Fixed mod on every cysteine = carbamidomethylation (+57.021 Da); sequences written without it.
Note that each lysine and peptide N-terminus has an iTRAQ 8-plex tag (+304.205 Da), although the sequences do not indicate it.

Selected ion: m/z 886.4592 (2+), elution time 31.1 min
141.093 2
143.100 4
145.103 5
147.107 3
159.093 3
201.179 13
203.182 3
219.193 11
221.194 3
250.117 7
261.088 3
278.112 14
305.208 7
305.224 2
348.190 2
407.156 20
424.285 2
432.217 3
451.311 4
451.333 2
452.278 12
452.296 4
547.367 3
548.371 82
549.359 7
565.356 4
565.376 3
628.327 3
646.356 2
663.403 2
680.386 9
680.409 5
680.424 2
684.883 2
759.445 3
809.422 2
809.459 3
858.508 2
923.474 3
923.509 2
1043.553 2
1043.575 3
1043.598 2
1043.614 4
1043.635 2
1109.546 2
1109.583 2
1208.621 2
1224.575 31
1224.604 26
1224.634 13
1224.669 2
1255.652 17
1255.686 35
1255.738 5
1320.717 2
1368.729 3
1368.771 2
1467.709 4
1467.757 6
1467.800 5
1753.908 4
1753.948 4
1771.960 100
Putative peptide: FLDENWDPK (high)
Formula: C68[13C]14H122N18[15N]2O23; Share of listed intensity explained: 30%; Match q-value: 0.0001; Source protein: Protein argonaute (Ahy_A07g031552, A0A445C479); Position in protein: 753-761; Measured neutral mass: 1770.904 Da; Order not fixed by the main ion series: none
Assignments: 548.371 y(2); 1224.575 b(7); 452.278 b(1); 680.386 b(3); 305.208 whole tag; 565.356 b(2); 451.311 y(1); 923.474 b(5); 159.093 imm W; 424.285 a(1); 663.403 y(3); 809.422 b(4); 646.356 y(3)-17; 1109.546 b(6)

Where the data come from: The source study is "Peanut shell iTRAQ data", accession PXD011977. In terms of species, the sample is from Arachis hypogaea. Sample conditions: run type: fraction series; material: shell; extract: high-pH reversed-phase peptide fraction; itraq channels: mixed treatment conditions. Digestion was done with trypsin. Measured on TripleTOF 5600.